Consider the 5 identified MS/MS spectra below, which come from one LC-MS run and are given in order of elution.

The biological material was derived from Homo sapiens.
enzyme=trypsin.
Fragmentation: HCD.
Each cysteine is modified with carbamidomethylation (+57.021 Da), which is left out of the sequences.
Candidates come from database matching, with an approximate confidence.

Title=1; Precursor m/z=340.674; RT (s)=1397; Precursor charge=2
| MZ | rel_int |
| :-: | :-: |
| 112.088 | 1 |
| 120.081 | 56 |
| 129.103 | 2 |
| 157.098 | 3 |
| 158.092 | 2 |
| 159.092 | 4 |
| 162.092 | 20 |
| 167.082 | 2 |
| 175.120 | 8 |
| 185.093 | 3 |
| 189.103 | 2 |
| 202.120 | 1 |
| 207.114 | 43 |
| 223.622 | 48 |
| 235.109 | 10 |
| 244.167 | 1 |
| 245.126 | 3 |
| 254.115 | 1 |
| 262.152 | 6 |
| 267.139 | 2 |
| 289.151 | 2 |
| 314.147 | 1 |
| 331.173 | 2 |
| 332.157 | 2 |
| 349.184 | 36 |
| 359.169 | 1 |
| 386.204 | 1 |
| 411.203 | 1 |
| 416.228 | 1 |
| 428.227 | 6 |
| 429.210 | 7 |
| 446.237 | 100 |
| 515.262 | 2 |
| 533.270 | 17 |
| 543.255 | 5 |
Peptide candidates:
1. FSPSSR, confident
Identified fragments:
R-NH3 immonium 112.09
F immonium 120.08
internal-SP-CO 157.10
y1-NH3 158.09
internal-SP-H2O 167.08
y1 175.12
internal-SP 185.09
a2 207.11
y4(2+) 223.62
b2 235.11
y2-NH3 245.13
y2 262.15
y5(2+) 267.14
b3-H2O 314.15
y3-H2O 331.17
y3 349.18
y4-H2O 428.23
y4-NH3 429.21
y4 446.24
y5-H2O 515.26
y5 533.27

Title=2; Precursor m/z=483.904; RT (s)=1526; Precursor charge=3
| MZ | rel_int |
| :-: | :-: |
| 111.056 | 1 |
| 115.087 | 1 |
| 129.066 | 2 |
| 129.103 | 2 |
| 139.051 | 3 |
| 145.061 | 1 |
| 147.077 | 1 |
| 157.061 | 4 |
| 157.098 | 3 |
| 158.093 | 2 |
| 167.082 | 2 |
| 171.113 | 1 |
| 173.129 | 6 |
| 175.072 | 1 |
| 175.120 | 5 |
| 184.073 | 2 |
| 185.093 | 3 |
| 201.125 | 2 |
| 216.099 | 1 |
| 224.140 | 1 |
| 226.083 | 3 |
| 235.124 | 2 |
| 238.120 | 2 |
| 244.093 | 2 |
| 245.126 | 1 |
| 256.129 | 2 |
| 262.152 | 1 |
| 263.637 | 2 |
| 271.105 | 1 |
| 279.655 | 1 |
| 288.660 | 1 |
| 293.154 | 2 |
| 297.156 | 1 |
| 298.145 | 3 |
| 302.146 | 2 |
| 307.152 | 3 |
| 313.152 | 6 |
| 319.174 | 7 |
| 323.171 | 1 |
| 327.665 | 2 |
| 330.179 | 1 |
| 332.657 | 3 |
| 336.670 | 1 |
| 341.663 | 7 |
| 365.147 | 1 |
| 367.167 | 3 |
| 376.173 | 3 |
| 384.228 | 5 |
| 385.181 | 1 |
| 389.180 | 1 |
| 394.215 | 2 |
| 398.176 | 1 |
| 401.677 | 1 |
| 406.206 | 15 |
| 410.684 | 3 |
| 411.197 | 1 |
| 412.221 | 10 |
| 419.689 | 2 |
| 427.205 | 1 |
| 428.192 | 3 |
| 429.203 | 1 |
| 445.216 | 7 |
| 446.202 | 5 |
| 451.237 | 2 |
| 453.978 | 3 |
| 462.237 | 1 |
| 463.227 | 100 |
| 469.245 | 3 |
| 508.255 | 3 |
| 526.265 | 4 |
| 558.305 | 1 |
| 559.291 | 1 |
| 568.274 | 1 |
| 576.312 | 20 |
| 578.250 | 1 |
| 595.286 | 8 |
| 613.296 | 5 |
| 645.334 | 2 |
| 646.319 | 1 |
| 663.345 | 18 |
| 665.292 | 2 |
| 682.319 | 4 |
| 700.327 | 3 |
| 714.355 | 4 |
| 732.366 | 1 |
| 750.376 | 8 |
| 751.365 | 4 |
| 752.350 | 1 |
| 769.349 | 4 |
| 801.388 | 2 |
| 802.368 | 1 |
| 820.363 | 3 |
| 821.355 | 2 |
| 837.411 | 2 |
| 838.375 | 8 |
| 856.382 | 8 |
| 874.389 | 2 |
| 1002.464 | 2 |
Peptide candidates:
1. PSAGVGGSSSSLGSGSR, confident
Identified fragments:
internal-AG 129.07
internal-GS 145.06
internal-SS-CO 147.08
internal-SS-H2O 157.06
a2 157.10
y1-NH3 158.09
b2-H2O 167.08
internal-LG 171.11
internal-SL-CO 173.13
internal-SS 175.07
y1 175.12
b2 185.09
internal-SL 201.13
internal-SAG 216.10
b3-H2O 238.12
y2-NH3 245.13
b3 256.13
y2 262.15
y6-H2O(2+) 279.66
y6(2+) 288.66
y3-NH3 302.15
b4 313.15
y3 319.17
y7-H2O(2+) 323.17
a5 384.23
y4-NH3 389.18
y4 406.21
b5 412.22
y5-H2O 445.22
y5-NH3 446.20
y5 463.23
b6 469.25
b7-H2O 508.26
b7 526.27
y6-H2O 558.31
y6-NH3 559.29
y6 576.31
b8-H2O 595.29
b8 613.30
y7-H2O 645.33
y7-NH3 646.32
y7 663.35
b9-H2O 682.32
b9 700.33
y8-H2O 732.37
y8 750.38
b10-H2O 769.35
y9 837.41
b11-H2O 856.38
b11 874.39

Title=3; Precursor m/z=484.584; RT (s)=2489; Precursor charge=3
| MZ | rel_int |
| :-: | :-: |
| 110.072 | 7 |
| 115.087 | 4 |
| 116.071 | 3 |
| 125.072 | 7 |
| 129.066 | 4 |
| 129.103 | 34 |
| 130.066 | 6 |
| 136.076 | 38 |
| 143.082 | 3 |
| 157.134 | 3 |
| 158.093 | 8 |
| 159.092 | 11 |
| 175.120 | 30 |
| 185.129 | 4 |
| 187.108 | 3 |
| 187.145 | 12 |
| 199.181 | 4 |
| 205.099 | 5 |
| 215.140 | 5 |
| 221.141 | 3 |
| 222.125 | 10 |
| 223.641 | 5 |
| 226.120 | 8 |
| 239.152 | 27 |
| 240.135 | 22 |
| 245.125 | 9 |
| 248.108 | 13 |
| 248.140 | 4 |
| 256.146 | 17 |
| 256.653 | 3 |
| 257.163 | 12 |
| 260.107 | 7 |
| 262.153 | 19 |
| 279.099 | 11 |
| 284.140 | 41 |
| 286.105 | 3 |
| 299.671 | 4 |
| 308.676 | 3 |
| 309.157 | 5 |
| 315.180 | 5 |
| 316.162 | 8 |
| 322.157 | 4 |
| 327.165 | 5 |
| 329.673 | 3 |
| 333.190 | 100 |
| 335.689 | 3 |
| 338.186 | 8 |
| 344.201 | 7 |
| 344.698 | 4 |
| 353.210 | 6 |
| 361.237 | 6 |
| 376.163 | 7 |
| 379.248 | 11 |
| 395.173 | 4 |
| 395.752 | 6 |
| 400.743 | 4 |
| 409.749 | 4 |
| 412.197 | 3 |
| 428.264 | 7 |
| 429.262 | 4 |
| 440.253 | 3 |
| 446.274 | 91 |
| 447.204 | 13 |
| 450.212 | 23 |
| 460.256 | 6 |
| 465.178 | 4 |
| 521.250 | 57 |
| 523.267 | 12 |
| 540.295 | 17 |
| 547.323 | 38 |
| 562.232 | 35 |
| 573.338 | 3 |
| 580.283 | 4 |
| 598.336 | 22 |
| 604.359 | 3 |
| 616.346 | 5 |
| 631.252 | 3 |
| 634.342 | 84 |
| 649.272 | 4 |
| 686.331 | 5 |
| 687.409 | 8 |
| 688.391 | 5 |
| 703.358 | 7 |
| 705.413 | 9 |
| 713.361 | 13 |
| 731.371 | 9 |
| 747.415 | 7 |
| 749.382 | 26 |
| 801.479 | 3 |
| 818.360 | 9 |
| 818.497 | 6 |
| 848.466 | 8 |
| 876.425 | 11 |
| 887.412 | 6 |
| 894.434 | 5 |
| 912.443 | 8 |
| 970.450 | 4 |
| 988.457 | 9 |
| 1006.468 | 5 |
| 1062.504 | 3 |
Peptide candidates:
1. KQPWYN(+0.98)STLASR, confident
Identified fragments:
Y immonium 136.08
internal-LA-CO 157.13
y1-NH3 158.09
W immonium 159.09
y1 175.12
internal-LA 185.13
internal-TL-CO 187.15
internal-TL 215.14
y4(2+) 223.64
internal-QP 226.12
b2-H2O 239.15
b2-NH3 240.14
y2-NH3 245.13
internal-PW-CO 256.15
b2 257.16
y2 262.15
internal-YN(+0.98) 279.10
internal-PW 284.14
y6-H2O(2+) 308.68
y3-H2O 315.18
y3-NH3 316.16
y3 333.19
internal-QPW 412.20
y4-H2O 428.26
y4 446.27
internal-PWY 447.20
internal-WYN(+0.98) 465.18
b4-NH3 523.27
b4 540.30
y5 547.32
internal-PWYN(+0.98) 562.23
y6-H2O 616.35
b5-NH3 686.33
b5 703.36
y7-H2O 731.37
y7 749.38
b7-H2O 887.41
y8-H2O 894.43
y8 912.44
b8-H2O 988.46
b8 1006.47

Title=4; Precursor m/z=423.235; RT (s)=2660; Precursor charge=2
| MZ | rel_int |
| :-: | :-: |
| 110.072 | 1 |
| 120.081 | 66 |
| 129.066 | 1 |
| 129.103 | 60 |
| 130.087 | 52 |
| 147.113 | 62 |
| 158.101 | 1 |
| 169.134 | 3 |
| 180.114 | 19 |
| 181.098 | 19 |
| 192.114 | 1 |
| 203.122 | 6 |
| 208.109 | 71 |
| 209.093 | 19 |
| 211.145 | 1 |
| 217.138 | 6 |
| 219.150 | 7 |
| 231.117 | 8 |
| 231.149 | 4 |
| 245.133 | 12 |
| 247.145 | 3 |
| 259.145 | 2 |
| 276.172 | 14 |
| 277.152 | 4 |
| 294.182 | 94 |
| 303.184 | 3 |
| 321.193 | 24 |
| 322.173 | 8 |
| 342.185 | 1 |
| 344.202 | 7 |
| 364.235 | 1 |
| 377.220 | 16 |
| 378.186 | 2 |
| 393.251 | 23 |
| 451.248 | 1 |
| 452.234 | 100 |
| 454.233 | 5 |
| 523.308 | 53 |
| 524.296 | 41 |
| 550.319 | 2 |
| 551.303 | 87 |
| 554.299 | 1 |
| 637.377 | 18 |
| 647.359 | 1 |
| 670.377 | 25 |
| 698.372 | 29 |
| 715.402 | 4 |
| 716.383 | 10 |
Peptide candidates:
1. (-17.03)-QPIMVFK, confident
Identified fragments:
F immonium 120.08
y1-H2O 129.10
y1-NH3 130.09
y1 147.11
a2 181.10
internal-MV-CO 203.12
b2 209.09
internal-PI 211.15
internal-IM-CO 217.14
internal-VF-CO 219.15
internal-MV 231.12
internal-IM 245.13
internal-VF 247.15
y2-H2O 276.17
y2 294.18
internal-PIM 342.19
internal-IMV 344.20
internal-MVF 378.19
y3 393.25
y4 524.30
y5 637.38

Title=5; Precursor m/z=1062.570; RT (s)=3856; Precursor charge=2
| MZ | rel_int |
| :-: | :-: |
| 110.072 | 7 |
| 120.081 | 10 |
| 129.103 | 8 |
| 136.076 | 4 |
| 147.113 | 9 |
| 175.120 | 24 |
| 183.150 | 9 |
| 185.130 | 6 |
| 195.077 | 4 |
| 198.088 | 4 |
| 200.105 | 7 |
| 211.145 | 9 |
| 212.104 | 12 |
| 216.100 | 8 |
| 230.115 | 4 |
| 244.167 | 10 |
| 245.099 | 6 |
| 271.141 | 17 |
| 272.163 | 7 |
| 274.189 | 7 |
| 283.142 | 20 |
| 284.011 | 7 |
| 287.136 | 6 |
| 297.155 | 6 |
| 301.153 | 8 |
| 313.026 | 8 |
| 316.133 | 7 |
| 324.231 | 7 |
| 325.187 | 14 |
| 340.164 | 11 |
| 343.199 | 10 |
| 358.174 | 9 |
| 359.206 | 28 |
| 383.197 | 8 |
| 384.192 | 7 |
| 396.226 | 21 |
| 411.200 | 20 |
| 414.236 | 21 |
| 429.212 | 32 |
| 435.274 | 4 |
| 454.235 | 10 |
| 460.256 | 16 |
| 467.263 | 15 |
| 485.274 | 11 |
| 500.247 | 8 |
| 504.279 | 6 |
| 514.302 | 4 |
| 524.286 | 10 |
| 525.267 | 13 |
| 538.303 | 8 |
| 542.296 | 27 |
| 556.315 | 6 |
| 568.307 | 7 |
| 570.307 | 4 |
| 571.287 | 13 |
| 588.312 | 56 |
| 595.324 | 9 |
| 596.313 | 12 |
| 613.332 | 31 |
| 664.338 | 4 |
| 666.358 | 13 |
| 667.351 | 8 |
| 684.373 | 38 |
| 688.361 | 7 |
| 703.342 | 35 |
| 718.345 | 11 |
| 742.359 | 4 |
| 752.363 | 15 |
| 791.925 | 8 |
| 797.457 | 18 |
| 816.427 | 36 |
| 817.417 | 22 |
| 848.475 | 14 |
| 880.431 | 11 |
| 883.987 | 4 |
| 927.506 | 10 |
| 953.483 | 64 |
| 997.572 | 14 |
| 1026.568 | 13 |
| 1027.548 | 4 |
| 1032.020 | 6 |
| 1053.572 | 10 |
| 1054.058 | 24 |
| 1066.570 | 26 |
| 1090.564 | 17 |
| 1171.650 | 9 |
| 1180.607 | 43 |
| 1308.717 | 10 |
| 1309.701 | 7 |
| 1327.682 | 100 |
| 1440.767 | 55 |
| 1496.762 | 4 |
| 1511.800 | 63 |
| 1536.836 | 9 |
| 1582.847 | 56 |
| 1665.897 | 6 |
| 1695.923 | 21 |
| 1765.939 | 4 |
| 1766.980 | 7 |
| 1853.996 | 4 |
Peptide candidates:
1. AAQSALAAIFNLHLDQTPSR, confident
Identified fragments:
H immonium 110.07
F immonium 120.08
y1 175.12
internal-AL 185.13
internal-QS-H2O 198.09
internal-AQ 200.11
internal-QT-H2O 212.10
internal-QS 216.10
internal-QT 230.12
b3 271.14
internal-SAL 272.16
internal-AQS 287.14
b4-H2O 340.16
internal-SALA 343.20
b4 358.17
y3 359.21
b5-H2O 411.20
b5 429.21
y4 460.26
a6 514.30
b6-H2O 524.29
b6-NH3 525.27
b6 542.30
y5-H2O 570.31
y5-NH3 571.29
y5 588.31
b7-H2O 595.32
b7-NH3 596.31
b7 613.33
y11(2+) 664.34
b8-H2O 666.36
b8-NH3 667.35
b8 684.37
y6 703.34
y14(2+) 791.93
b9 797.46
y7 816.43
y15(2+) 848.48
y16(2+) 883.99
y17(2+) 927.51
y8 953.48
precursor-H2O(2+) 1053.57
precursor-NH3(2+) 1054.06
y9 1066.57
b12 1171.65
y10 1180.61
b13 1308.72
y11 1327.68
y12 1440.77
y13 1511.80
b15 1536.84
y14 1582.85
y15 1695.92
b17 1765.94
y16 1766.98
y17 1854.00